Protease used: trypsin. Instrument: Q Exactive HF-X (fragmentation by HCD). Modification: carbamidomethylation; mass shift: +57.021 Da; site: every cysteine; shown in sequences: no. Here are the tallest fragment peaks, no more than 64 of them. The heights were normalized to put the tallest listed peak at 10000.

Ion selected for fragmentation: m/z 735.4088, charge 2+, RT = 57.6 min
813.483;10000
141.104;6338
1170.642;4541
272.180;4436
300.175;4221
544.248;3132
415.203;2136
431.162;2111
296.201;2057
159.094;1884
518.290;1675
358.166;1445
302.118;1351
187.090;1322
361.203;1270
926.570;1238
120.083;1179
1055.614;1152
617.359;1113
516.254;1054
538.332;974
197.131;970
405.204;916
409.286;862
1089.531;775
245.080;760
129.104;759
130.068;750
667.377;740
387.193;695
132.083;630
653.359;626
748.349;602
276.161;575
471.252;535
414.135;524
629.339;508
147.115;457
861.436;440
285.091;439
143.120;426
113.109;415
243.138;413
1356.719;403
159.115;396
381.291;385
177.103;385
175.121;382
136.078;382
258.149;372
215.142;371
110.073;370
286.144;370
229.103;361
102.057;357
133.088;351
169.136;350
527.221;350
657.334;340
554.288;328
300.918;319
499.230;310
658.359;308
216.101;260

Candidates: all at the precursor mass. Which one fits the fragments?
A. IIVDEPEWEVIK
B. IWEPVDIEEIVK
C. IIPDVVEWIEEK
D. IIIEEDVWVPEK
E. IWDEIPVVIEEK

(E)

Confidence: 99%
Peaks accounted for:
102.06	immonium E
129.10	y1-H2O
147.12	y1
159.09	immonium W
169.14	int PV-CO
197.13	int PV
215.14	int EI-CO
243.14	int EI
245.08	int DE
258.15	y2-H2O
272.18	a2
276.16	y2
296.20	int PVV
300.18	b2
302.12	int WD
358.17	int DEI
387.19	y3-H2O
405.20	y3
409.29	int IPVV
415.20	b3
431.16	int WDE
471.25	int VIEE
516.25	a4
518.29	y4
538.33	int PVVIE
544.25	b4
617.36	y5
629.34	a5
657.33	b5
667.38	int PVVIEE
813.48	y7
926.57	y8
1055.61	y9
1170.64	y10
1356.72	y11